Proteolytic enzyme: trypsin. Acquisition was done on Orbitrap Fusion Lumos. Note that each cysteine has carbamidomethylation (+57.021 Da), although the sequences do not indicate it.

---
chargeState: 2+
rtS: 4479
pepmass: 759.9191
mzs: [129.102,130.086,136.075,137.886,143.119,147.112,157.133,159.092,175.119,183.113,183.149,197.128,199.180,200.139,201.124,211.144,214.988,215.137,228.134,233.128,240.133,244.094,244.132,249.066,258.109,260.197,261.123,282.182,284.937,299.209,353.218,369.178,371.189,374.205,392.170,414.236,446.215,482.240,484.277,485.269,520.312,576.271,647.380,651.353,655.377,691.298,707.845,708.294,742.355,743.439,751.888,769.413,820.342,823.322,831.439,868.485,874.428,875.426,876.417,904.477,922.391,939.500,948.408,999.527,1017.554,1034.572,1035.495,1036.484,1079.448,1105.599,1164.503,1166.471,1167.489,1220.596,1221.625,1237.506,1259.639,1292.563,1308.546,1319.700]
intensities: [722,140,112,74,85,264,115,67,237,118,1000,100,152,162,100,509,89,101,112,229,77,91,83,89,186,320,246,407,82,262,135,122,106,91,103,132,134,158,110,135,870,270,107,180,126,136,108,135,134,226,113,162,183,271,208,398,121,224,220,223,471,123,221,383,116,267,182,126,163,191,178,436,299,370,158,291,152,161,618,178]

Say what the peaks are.
y4 520.312, y1-18 129.102, b3-17 282.182, b9 868.485, b10 999.527, y2 260.197, y9 1034.572, y1 147.112, b3 299.209, y10 1105.599, y5 651.353, y12 1319.700, b2 200.139, b8 769.413, b12 1259.639, y1-17 130.086, b5 485.269, b4 414.236, b7 655.377, b2-17 183.113, y9-17 1017.554, imm. Y 136.075, int(PYI) 374.205, int(DAG) 244.094

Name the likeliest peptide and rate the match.
  KAVDAGLNVMPYIK (confidence 99%)

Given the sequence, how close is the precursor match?
Theoretical m/z = 759.9211, thus error = -2.6 ppm.

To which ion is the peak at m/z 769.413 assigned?
The peak at m/z 769.413 is assigned to b8, which represents the first 8 residues (KAVDAGLN), charge 1+.

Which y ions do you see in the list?
y1, y2, y4, y5, y9, y10 and y12.

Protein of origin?
Cytoplasmic aconitate hydratase (ACO1, P21399), residues 455 to 468.